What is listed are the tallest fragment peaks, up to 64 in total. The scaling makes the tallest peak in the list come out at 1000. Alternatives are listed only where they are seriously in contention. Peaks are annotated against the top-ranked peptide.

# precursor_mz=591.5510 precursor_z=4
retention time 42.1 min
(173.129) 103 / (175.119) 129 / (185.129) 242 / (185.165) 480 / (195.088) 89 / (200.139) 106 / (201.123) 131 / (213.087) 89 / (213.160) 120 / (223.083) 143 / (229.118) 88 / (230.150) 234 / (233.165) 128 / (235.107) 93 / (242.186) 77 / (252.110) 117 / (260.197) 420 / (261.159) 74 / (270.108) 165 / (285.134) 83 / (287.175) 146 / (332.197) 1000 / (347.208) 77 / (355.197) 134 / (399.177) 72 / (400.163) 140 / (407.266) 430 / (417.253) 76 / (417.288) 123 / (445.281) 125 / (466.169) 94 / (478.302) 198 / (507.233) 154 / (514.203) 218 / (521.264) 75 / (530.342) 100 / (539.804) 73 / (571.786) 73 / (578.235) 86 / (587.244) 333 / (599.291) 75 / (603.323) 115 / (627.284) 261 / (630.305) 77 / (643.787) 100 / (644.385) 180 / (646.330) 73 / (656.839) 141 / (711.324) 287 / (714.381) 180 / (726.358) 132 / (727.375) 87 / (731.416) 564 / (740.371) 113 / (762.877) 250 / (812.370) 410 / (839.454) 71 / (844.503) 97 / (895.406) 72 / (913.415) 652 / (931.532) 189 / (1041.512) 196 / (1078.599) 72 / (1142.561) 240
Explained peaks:
ion	m/z
y1	175.12
a2	185.17
b2	213.16
int. PDG	270.11
y3	347.21
int. FHN	399.18
int. DFH	400.16
y4	507.23
int. DFHN	514.20
y9^2	521.26
y10^2	571.79
y12^2	656.84
y6	711.32
b6	726.36
y14^2	762.88
y7	812.37
y8-18	895.41
y8	913.42
y9	1041.51
y10	1142.56
Best hit: VLDFHNLPDGITKTTGFC(+57.02)ATR
Probability: 0.99
Close rivals: none
Modifications: carbamidomethylation on C18
Molecular formula: C104H163N29O32S
Explained intensity: 36%
Protein's organism: Homo sapiens
Observed mass: 2362.175 Da
Order not fixed by the main ion series: V1-L2, D3-N6, P8-D9, G10-I11, G16-F17, A19-T20

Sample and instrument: The sample is from Homo sapiens. Digested with trypsin. Ions fragmented via HCD.